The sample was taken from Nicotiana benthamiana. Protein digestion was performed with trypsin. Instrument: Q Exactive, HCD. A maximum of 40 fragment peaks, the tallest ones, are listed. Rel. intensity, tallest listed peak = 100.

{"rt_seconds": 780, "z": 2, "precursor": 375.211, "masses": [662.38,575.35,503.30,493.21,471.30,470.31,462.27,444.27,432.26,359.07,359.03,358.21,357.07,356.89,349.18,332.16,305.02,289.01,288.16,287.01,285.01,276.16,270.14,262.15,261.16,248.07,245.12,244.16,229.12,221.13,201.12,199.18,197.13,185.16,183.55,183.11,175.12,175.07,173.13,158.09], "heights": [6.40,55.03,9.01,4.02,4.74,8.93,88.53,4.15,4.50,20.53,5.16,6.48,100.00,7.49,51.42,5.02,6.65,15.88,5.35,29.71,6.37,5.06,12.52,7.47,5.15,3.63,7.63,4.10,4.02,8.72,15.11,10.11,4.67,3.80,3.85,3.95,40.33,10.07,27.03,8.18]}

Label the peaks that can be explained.
175.12	y1 +R
262.15	y2 +S
349.18	y3 +S
462.27	y4 +L
575.35	y5 +L
662.38	y6 +S
175.07	b2 +SS
288.16	b3 +L
158.09	y1-NH3
245.12	y2-NH3
332.16	y3-NH3
270.14	b3-H2O
173.13	internal-SL-CO
183.11	internal-SL-H2O
201.12	internal-SL

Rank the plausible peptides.
SSLLSSR
Estimated confidence: near certain, 99%

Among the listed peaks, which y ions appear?
y1, y2, y3, y4, y5 and y6.

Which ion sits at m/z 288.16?
For m/z 288.16, the assignment is b3: the first 3 residues (SSL), charge 1+.

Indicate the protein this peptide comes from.
Glucosamine inositolphosphorylceramide transferase 1 (LOC104235082, A0A1U7XBP3, Nicotiana sylvestris), residues 457 to 463 (shared; other genes: 1).